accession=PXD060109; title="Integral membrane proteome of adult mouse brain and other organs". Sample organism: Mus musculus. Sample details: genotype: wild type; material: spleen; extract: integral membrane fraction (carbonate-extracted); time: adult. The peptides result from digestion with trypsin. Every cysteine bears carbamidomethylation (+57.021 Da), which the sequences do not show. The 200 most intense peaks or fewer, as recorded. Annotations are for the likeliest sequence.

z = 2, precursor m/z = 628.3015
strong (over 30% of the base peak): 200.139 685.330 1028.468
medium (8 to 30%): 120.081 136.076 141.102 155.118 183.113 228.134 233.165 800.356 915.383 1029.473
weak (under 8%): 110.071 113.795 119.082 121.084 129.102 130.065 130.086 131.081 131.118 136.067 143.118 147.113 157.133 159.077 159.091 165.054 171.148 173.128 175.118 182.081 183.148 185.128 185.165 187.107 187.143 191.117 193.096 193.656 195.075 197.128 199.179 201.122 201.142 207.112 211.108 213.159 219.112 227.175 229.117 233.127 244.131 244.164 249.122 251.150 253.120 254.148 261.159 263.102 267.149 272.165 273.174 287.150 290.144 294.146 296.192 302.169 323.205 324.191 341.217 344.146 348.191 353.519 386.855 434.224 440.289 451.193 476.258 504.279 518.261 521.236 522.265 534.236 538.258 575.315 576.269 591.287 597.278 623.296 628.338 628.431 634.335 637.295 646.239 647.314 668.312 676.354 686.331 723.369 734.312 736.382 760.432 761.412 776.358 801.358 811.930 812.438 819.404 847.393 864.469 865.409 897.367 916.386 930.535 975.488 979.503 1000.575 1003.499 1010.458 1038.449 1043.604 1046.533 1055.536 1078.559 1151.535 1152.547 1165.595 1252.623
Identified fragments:
| m/z | ion |
|---|---|
| 182.081 | y1 +Y |
| 253.120 | y2 +A |
| 538.258 | y4 +RE |
| 685.330 | y5 +F |
| 800.356 | y6 +D |
| 915.383 | y7 +D |
| 1028.468 | y8 +L |
| 228.134 | b2 +NI |
| 341.217 | b3 +L |
| 521.236 | y4-17 |
| 897.367 | y7-18 |
| 1010.458 | y8-18 |
| 211.108 | b2-17 |
| 323.205 | b3-18 |
| 324.191 | b3-17 |
| 200.139 | a2 |
| 199.179 | internal IL-28 |
| 201.122 | internal LD-28 |
| 227.175 | internal IL |
| 229.117 | internal LD |
| 263.102 | internal DF |
| 344.146 | internal LDD |
| 120.081 | imm(F) |
| 136.076 | imm(Y) |
| 121.084 | imm(F) 13C |
| 201.142 | a2 13C |
| 686.331 | y5 13C |
| 801.358 | y6 13C |
| 916.386 | y7 13C |
| 1029.473 | y8 13C |
Assignment: NILDDFREAY [firm, 99%]
Molecular formula: C56H82N14O19
Intensity explained: 63%
Cleavages seen: 7 of 9
Organism: Mus musculus
Precursor neutral mass: 1254.588 Da
Residues whose order the peaks leave open: N1-I2, R7-E8